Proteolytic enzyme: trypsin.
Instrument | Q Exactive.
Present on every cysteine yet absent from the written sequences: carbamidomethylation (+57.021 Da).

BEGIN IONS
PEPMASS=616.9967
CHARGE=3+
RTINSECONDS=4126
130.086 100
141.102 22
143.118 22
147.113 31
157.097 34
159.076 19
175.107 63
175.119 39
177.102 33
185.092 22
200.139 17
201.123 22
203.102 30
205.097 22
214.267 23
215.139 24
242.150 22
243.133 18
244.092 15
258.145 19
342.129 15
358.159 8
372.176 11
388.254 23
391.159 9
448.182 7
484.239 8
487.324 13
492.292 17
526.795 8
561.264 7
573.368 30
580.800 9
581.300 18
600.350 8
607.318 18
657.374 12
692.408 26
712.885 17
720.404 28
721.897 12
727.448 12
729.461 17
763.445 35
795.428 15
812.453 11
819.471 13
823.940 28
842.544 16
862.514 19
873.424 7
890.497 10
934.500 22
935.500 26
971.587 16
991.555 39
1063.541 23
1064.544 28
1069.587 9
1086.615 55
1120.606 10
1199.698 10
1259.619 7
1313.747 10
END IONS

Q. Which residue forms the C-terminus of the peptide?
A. K (lysine).

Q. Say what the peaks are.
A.
y1-NH3: 130.09
y1: 147.11
a2: 175.11
b2-H2O: 185.09
b2: 203.10
y2-NH3: 258.15
IDE internal: 358.16
y3: 388.25
FEN internal: 391.16
GFEN internal: 448.18
y4: 487.32
y10 2+: 600.35
y11 2+: 657.37
y12-H2O 2+: 712.89
y12 2+: 721.90
y6: 729.46
y13 2+: 795.43
y14 2+: 823.94
y7: 842.54
y8: 971.59
y9-NH3: 1069.59
y9: 1086.62
y10: 1199.70
y11: 1313.75

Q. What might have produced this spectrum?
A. TTGFENIDELNKVLQK
Confidence: near certain, 99%
Lower-ranked matches: -

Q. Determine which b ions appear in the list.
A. b2.

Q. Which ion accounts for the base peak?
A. Ion: y1-NH3. m/z: 130.086. Corresponds to the last residue (K), charge 1+ after loss of ammonia.

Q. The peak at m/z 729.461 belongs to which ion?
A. m/z 729.461 is identified as y6, representing the last 6 residues (NKVLQK), charge 1+.

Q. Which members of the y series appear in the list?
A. y1, y3, y4, y6, y7, y8, y9, y10, y11, y12, y13 and y14.